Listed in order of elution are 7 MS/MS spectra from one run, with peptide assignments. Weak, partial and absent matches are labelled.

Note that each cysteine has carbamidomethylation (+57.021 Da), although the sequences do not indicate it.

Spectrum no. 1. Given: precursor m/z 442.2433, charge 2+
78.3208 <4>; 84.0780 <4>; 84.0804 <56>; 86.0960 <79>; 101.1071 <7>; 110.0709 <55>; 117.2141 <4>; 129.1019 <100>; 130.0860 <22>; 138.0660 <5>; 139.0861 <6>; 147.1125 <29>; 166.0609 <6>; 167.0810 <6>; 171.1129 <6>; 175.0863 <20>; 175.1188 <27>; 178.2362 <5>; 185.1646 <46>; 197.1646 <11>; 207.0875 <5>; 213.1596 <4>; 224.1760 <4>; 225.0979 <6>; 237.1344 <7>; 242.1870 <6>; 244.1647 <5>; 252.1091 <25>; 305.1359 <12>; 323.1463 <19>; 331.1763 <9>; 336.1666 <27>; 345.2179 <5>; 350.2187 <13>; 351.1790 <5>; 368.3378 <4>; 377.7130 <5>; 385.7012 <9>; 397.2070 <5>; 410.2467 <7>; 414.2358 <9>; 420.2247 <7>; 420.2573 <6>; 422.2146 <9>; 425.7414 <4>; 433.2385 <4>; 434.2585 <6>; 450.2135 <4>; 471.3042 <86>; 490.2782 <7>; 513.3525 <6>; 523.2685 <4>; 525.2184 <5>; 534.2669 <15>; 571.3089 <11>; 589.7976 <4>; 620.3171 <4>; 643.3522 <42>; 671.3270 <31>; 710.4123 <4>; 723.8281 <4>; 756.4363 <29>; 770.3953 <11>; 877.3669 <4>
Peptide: not identified
Measured neutral mass: 882.472 Da

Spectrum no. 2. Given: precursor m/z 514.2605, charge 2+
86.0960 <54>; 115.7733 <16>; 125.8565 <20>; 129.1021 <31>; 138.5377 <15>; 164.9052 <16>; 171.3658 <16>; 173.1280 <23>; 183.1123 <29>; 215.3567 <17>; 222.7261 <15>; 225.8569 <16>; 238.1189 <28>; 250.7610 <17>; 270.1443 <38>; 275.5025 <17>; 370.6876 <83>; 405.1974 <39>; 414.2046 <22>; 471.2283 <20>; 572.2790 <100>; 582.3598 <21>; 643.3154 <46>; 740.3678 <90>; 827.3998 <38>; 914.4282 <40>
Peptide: unknown
Measured neutral mass: 1026.506 Da

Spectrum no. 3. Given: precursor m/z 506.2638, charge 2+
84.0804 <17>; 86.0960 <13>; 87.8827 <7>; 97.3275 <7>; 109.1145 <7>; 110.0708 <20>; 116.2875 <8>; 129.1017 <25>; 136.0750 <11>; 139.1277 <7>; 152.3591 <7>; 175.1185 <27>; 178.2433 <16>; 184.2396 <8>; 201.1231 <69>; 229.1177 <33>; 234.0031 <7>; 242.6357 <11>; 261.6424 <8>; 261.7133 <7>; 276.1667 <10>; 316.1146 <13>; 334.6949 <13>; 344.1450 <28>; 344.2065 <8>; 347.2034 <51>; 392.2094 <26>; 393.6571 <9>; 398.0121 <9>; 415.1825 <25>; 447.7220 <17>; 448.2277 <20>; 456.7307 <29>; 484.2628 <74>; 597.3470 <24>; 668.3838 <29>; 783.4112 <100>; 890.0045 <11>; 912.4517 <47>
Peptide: not identified
Measured neutral mass: 1010.513 Da

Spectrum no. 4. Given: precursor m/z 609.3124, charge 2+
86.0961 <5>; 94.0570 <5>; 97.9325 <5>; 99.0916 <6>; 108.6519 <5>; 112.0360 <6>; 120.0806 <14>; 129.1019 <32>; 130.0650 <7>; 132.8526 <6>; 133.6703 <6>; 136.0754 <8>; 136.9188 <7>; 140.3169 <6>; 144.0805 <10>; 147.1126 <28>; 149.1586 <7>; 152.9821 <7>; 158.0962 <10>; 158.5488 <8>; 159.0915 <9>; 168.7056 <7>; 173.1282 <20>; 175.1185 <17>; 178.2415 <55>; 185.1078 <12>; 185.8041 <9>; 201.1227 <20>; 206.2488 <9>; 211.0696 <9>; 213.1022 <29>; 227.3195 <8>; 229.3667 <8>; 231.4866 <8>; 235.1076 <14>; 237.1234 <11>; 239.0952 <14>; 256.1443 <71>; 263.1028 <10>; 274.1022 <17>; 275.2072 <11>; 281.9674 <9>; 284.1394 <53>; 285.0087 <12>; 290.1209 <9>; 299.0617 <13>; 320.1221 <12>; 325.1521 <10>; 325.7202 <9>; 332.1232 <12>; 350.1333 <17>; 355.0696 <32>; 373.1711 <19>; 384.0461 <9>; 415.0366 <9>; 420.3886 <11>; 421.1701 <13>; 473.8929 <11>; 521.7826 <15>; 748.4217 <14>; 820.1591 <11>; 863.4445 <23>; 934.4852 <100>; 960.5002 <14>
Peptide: unknown
Measured neutral mass: 1216.610 Da

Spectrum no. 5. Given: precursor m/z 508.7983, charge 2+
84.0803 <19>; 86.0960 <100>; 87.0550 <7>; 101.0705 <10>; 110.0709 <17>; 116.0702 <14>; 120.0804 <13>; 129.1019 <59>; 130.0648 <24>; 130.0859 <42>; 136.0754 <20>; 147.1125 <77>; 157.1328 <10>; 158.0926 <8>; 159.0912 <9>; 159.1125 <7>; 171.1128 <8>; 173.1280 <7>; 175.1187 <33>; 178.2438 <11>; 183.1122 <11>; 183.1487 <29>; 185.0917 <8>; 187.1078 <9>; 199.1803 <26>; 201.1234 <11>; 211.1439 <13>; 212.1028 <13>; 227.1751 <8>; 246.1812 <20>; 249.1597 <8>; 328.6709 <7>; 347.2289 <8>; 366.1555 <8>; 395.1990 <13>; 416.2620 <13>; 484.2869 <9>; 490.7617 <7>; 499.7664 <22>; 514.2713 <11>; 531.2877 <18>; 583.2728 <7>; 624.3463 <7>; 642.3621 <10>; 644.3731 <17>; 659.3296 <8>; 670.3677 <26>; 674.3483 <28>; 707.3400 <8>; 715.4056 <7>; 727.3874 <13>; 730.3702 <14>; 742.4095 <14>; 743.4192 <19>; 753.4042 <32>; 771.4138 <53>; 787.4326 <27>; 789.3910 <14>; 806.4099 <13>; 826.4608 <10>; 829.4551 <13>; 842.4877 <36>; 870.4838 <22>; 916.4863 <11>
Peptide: LRDVWTVK 0.65 / something else 0.35
Measured neutral mass: 1015.582 Da
What each peak is: 84.0803 [K-NH3 immonium]; 86.0960 [L/I immonium]; 129.1019 [y1-H2O]; 130.0859 [y1-NH3]; 147.1125 [y1]; 159.0912 [W immonium]; 246.1812 [y2]; 347.2289 [y3]; 484.2869 [b4]; 670.3677 [b5]; 730.3702 [y6-NH3]; 743.4192 [a6]; 753.4042 [b6-H2O]; 771.4138 [b6]; 842.4877 [a7]; 870.4838 [b7]
Likely co-fragmented peptide: VSNADAIIGR, 2+, precursor 508.28. Ions: 175.1187 [y1]; 187.1078 [b2]; 644.3731 [y6]; 715.4056 [y7]; 829.4551 [y8]; 916.4863 [y9]

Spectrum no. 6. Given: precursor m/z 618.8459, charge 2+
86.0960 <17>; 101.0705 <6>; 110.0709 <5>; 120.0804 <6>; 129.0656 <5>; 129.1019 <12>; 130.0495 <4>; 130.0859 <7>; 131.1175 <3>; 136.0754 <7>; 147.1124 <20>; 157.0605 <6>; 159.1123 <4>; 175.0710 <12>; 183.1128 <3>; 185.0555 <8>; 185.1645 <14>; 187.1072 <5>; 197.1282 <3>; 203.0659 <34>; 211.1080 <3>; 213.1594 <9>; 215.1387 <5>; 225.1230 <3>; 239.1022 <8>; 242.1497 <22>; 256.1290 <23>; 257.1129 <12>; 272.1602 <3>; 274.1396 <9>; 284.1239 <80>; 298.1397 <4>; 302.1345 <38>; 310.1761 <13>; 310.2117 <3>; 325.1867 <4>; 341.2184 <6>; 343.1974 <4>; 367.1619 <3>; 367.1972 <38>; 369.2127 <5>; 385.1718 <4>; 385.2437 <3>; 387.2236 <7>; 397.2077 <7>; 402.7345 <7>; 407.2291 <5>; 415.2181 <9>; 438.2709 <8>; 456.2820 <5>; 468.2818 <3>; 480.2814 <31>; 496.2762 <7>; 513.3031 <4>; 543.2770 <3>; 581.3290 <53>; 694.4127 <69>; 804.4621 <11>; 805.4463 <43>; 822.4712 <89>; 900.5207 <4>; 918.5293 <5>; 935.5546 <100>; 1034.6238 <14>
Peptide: unidentified
Measured neutral mass: 1235.677 Da

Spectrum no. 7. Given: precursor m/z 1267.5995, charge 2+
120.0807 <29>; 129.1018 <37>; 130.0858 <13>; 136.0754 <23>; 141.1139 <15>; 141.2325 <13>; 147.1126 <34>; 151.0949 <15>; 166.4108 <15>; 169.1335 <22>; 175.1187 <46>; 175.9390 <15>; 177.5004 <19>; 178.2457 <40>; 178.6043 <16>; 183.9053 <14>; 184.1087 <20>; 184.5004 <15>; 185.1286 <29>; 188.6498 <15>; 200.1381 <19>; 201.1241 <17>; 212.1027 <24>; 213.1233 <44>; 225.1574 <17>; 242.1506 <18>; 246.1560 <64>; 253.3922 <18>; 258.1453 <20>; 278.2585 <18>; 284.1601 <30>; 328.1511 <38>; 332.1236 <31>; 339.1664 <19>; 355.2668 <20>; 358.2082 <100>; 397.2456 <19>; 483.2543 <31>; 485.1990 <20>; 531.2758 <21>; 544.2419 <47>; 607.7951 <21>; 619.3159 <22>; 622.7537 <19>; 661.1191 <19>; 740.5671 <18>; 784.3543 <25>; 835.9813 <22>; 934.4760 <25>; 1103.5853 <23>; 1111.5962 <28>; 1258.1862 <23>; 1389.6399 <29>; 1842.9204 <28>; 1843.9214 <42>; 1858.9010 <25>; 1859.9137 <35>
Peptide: not identified
Measured neutral mass: 2533.184 Da

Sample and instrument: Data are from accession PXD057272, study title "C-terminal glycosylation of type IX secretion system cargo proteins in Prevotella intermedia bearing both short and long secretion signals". Material from Prevotella intermedia ATCC 25611 = DSM 20706 was analysed. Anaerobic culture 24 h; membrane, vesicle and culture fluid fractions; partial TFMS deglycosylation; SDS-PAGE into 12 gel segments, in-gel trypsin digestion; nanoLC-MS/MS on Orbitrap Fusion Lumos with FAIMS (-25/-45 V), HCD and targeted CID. Conditions of this sample: strain: ATCC 25611; medium: brain-heart infusion and tryptic soy broth with hemin, vitamin K and cysteine; time: 24 h growth. Digest: trypsin. The instrument in this experiment was Orbitrap Fusion Lumos.